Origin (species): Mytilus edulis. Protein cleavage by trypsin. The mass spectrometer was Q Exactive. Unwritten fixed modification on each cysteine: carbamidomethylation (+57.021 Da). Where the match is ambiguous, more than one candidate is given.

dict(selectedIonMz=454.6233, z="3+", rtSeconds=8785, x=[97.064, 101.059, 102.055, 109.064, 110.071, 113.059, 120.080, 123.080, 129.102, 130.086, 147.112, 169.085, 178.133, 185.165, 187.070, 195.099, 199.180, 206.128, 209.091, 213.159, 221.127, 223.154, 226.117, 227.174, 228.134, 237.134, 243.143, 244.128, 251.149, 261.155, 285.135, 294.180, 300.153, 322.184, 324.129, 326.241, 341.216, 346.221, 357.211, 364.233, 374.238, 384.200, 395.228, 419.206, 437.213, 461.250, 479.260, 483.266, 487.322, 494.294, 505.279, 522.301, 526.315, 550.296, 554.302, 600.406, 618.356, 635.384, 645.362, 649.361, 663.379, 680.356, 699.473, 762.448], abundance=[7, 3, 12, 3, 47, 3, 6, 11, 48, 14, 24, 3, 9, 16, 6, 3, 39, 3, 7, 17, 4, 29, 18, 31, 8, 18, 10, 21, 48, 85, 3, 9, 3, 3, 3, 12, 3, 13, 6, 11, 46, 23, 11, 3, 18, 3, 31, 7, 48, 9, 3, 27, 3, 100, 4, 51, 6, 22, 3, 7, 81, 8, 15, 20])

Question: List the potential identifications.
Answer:
1. QHLARRLLLNK 0.95

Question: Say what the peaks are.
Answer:
261.155,y2
600.406,y5
487.322,y4
129.102,y1-H2O
110.071,imm(H)
374.238,y3
147.112,y1
244.128,y2-NH3
762.448,b6
130.086,y1-NH3
243.143,y2-H2O
357.211,y3-NH3
341.216,int LLN
322.184,int HLA

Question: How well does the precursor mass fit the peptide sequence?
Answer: The expected m/z is 454.6211, making the error +4.8 ppm.